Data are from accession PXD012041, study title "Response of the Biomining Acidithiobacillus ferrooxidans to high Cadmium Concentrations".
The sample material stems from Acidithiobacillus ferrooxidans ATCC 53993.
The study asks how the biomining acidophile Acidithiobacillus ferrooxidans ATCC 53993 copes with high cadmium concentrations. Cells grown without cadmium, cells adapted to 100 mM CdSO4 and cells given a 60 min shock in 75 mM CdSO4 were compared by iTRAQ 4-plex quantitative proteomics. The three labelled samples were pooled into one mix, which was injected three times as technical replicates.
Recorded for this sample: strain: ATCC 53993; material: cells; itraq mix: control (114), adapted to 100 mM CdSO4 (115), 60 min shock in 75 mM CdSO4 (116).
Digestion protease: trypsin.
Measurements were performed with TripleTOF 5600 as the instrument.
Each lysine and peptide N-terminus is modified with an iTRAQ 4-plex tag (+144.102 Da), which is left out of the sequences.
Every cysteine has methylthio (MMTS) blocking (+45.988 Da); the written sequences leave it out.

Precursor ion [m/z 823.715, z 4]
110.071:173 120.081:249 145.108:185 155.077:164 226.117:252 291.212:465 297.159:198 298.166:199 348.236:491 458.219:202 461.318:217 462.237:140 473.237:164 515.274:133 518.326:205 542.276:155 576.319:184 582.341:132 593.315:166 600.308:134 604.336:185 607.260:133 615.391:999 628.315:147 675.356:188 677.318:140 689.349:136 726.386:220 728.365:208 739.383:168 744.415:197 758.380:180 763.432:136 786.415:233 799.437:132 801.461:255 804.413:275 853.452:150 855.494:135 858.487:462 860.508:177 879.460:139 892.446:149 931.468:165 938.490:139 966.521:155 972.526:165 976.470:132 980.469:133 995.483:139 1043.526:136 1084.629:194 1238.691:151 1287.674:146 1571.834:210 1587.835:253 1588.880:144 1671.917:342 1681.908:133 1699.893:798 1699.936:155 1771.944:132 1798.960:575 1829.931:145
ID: STTGLAELDRVLGGGQVPGAAILLGGEPGIGK (confidence 90%)
Mods: only the fixed ones | Molecular formula: C139[13C]6H247N39[15N]2O45 | Theoretical neutral mass: 3290.8442 Da | From protein: DNA repair protein RadA (radA, A0A2W1KED8) | Neutral mass: 3290.831 Da
Explained peaks:
  615.391 y5
  1699.893 b16
  1798.960 b17
  348.236 y2
  291.212 y1
  858.487 y8
  804.413 b7
  801.461 y7
  226.117 int(PGA)
  786.415 b15^2+
  461.318 y3
  1571.834 b15
  744.415 y6
  1084.629 y10
  604.336 b5
  145.108 whole tag
  473.237 b4-H2O
  1287.674 b11
  1681.908 b16-H2O